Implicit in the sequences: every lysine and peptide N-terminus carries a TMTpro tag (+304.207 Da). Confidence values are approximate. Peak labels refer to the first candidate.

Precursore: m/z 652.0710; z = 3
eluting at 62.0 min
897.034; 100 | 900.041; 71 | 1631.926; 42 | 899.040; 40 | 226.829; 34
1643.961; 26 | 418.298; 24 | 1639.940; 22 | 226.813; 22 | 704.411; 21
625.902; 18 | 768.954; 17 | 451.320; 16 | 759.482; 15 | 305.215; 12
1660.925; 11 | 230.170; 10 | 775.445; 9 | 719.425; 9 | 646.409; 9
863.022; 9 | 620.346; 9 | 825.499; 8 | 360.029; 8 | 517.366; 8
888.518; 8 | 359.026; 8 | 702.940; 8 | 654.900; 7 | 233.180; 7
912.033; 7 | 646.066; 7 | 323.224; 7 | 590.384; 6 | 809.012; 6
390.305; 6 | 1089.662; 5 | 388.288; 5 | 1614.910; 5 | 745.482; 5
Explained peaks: {"704.41": "y6", "775.45": "y7", "654.90": "y9^2+", "719.43": "y10^2+", "768.95": "y11^2+", "418.30": "b1", "517.37": "b2", "646.41": "b3", "590.38": "b5^2+", "625.90": "b6^2+", "702.94": "b8^2+", "759.48": "b9^2+", "809.01": "b10^2+", "390.31": "a1", "646.07": "prec-H2O^3+", "305.22": "intact tag"}
ID: IVETKAPGIVYR, confident
Modified residues: only the fixed ones; Source protein: ATP synthase subunit alpha (atpA, Q6MGM5); Location: 130-141; Organism: Bdellovibrio bacteriovorus; Measured neutral mass: 1953.191 Da; Order not fixed by the main ion series: T4-K5, P7-G8, Y11-R12

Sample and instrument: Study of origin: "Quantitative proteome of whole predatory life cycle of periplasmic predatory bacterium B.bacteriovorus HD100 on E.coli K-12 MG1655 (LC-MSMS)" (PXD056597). In terms of species, the sample is from Bdellovibrio bacteriovorus HD100. Experimental condition: strain: HD100 and K-12 MG1655; material: cell pellet; genotype: wild type; medium: Ca/HEPES buffer. Protein digestion was performed with trypsin. Analysis was carried out on Orbitrap Fusion Lumos.